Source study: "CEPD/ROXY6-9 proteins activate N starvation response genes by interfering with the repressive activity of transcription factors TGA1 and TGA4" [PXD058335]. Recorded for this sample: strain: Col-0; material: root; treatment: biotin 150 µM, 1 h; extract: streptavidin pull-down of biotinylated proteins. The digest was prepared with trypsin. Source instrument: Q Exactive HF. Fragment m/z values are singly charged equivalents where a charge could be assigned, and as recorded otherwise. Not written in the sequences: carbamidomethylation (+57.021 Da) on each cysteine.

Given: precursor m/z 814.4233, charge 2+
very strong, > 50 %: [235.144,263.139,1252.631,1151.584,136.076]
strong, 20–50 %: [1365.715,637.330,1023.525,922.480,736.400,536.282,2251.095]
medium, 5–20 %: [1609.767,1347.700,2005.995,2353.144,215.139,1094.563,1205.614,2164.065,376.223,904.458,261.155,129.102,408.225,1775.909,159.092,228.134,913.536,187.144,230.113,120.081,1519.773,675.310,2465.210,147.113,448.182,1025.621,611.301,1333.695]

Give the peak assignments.
| m/z | ion |
|---|---|
| 147.113 | y1 |
| 261.155 | y2 |
| 408.225 | y3 |
| 536.282 | y5 |
| 637.330 | y6 |
| 736.400 | y7 |
| 922.480 | y8 |
| 1023.525 | y9 |
| 1094.563 | y10 |
| 1151.584 | y11 |
| 1252.631 | y12 |
| 1365.715 | y13 |
| 263.139 | b2 |
| 376.223 | b3 |
| 129.102 | y1-H2O |
| 1347.700 | y13-H2O |
| 235.144 | a2 |
| 187.144 | internal-LT-CO |
| 215.139 | internal-LT |
| 230.113 | internal-TGA |
| 120.081 | immonium F |
| 136.076 | immonium Y |
| 159.092 | immonium W |

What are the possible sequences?
YVLTGATWVTGAFNK [high, 90%]

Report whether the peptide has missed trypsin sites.
No missed sites.

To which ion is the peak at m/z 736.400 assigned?
m/z 736.400 is due to y7, that is, the last 7 residues (VTGAFNK), charge 1+.

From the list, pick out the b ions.
b2 and b3.

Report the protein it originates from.
Uncharacterized protein AT4g17720 (dl4895c, O23612), residues 215 to 229 (other genes whose proteins hold it: 4).